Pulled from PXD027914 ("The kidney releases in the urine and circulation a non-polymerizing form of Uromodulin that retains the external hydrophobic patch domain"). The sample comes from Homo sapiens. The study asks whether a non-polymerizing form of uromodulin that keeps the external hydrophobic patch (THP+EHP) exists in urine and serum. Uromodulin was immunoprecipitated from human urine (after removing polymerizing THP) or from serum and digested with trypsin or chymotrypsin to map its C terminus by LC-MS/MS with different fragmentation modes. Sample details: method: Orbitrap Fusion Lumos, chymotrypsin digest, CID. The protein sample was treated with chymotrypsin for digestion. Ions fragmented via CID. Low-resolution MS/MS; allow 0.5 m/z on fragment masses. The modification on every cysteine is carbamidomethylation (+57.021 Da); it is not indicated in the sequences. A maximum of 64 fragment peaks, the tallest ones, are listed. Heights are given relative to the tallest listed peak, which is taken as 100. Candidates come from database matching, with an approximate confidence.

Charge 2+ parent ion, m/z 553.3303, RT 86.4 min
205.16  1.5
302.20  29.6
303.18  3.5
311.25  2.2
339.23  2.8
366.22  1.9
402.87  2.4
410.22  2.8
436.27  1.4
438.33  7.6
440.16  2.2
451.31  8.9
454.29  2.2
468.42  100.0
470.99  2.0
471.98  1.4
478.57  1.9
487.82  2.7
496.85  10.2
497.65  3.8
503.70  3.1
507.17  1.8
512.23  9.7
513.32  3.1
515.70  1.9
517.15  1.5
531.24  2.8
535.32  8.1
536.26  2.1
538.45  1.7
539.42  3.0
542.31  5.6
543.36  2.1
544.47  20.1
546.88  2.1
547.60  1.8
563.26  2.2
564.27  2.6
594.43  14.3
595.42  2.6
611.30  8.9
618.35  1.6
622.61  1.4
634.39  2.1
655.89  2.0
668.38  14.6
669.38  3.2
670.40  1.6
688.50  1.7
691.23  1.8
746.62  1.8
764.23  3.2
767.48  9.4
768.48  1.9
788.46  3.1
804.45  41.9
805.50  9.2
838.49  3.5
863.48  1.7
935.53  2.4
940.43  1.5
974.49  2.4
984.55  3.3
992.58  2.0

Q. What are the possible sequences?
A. LGPAVRPLPW (0.99)

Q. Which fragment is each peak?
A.
* 302.20 = y2
* 512.23 = y4
* 668.38 = y5
* 767.48 = y6
* 838.49 = y7
* 935.53 = y8
* 468.42 = y8++
* 496.85 = y9++
* 339.23 = b4
* 438.33 = b5
* 594.43 = b6
* 804.45 = b8
* 451.31 = b9++
* 311.25 = a4
* 544.47 = precursor-H2O++
* 513.32 = y4 isotope
* 595.42 = b6 isotope
* 669.38 = y5 isotope
* 768.48 = y6 isotope
* 805.50 = b8 isotope